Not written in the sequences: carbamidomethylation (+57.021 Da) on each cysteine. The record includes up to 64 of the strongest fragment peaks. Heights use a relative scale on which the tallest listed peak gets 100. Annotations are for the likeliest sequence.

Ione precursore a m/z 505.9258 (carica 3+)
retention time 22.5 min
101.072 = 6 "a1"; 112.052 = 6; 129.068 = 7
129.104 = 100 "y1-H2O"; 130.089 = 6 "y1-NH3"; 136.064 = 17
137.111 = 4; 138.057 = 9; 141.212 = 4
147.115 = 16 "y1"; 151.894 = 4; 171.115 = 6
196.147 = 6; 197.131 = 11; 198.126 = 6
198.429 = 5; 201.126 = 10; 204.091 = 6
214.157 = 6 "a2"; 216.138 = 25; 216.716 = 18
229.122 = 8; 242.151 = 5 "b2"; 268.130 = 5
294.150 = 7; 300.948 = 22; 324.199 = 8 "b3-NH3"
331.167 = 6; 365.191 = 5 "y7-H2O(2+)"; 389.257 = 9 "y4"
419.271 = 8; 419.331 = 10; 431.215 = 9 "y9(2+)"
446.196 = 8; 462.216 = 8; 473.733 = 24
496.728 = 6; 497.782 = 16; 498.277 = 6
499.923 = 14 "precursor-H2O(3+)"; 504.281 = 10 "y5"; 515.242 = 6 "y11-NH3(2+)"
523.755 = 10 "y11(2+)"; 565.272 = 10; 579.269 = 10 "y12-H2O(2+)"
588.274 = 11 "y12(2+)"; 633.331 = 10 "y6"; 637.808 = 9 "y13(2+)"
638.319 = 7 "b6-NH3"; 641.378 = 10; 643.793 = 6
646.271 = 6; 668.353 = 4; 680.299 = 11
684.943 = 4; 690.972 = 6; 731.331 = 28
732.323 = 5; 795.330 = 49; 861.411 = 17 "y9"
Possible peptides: {"QLVEGQGGNEDGGKK": 0.99}
Mods: none
Calculated monoisotopic mass: 1514.7325 Da
Explained intensity: 40%
Bond coverage: 8 of 14
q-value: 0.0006
Neutral mass: 1514.756 Da

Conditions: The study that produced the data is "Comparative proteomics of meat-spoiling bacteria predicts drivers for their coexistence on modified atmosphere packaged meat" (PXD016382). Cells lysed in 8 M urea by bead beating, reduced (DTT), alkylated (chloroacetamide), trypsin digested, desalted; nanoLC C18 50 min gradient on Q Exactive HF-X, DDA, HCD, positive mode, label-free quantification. Experimental condition: material: bacterial cells; medium: meat simulation medium; time: exponential growth phase. enzyme=trypsin. Precursors were fragmented using HCD; instrument: Q Exactive HF-X.